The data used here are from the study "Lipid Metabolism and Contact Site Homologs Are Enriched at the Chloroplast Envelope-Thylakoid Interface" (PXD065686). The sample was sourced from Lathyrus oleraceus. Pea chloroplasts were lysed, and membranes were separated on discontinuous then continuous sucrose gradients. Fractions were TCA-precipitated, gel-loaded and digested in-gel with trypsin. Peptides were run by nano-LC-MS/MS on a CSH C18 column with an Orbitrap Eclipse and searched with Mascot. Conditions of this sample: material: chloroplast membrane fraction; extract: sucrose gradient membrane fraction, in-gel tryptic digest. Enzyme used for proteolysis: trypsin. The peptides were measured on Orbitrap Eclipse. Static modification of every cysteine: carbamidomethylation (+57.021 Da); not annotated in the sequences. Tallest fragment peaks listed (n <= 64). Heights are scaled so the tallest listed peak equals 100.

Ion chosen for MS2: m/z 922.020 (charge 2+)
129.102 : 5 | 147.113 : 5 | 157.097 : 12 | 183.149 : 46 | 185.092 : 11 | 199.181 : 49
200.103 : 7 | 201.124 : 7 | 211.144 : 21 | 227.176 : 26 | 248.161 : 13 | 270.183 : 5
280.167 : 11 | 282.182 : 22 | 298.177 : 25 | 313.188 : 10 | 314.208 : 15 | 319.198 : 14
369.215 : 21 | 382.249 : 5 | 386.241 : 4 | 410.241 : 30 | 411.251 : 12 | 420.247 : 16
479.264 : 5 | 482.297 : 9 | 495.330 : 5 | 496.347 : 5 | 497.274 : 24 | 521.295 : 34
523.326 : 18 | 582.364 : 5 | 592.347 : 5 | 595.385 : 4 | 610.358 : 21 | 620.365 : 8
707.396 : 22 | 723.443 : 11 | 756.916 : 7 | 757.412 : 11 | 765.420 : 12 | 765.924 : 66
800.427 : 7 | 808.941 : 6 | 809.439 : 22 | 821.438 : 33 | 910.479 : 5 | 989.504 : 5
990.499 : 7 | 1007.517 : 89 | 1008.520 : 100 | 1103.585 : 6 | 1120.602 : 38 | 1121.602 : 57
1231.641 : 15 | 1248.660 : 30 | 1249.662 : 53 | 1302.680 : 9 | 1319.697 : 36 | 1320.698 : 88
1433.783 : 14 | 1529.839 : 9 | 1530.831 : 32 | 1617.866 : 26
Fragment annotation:
1008.520	y9 iso1
1007.517	y9
199.181	a2
1120.602	y10
1319.697	y12
521.295	y5
821.438	y8
1248.660	y11
410.241	internal PIAQ
227.176	b2
298.177	internal ISP
282.182	internal PIA
707.396	y7
369.215	internal SPIA
523.326	internal PIAQI
420.247	y4
314.208	b3
1231.641	y11-NH3
319.198	y3
248.161	y2
765.420	y14 2+
723.443	b7
280.167	internal ISP-H2O
757.412	y14-NH3 2+ iso1
313.188	internal IAQ
1302.680	y12-NH3
1529.839	y14
620.365	y6
990.499	y9-NH3
800.427	y15-NH3 2+
756.916	y14-NH3 2+
808.941	y15 2+
1103.585	y10-NH3
129.102	y1-H2O
147.113	y1
989.504	y9-H2O
595.385	b6
Leading candidate: IISPIAQIWNSVTTATK - very high
Modifications: none | Monoisotopic mass: 1842.0251 Da | Share of listed intensity explained: 58% | Bonds covered: 14 of 16 | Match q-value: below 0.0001 | Protein: Uncharacterized protein (KIW84_071551, A0A9D4ZTV3) | Species: Pisum sativum | Observed mass: 1842.025 Da | Stretches of unproven order: P4-I5